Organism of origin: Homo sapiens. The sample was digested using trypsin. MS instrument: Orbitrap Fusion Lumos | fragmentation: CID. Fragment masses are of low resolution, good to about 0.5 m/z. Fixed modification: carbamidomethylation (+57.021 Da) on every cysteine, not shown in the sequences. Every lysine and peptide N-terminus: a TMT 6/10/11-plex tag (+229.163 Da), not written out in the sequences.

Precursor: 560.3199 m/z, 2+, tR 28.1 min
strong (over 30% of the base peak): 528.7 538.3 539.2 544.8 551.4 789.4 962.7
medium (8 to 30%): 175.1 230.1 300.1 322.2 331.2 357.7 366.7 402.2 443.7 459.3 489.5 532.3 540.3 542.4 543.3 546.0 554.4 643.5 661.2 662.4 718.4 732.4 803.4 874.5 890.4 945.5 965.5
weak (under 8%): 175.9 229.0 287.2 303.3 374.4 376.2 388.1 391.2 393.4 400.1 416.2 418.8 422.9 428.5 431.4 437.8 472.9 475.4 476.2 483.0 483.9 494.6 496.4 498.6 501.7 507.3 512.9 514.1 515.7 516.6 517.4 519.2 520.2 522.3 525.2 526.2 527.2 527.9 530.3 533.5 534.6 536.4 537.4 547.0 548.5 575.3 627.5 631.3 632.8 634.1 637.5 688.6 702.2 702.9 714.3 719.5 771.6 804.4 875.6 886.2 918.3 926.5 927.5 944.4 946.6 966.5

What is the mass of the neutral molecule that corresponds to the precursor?
1118.625 Da, the result of (m/z minus 1.00728) times 2.

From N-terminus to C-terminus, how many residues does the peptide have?
10 amino acid residues.

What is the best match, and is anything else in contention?
- TASATAAAAR [99%]

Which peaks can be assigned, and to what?
| m/z | ion |
|---|---|
| 175.1 | y1 |
| 230.1 | y5++ |
| 300.1 | y3-NH3 |
| 303.3 | a1 |
| 331.2 | b1 |
| 402.2 | b2 |
| 459.3 | y5 |
| 532.3 | a4 |
| 542.4 | b4-H2O or y6-H2O |
| 551.4 | prec-H2O++ |
| 631.3 | y7 |
| 661.2 | b5 |
| 718.4 | y8 |
| 719.5 | y8 isotope |
| 732.4 | b6 |
| 789.4 | y9 |
| 803.4 | b7 |
| 804.4 | b7 isotope |
| 874.5 | b8 |
| 875.6 | b8 isotope |
| 945.5 | b9 |
| 946.6 | b9 isotope |

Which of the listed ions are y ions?
y1, y5, y7, y8 and y9.

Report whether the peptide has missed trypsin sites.
No site was missed.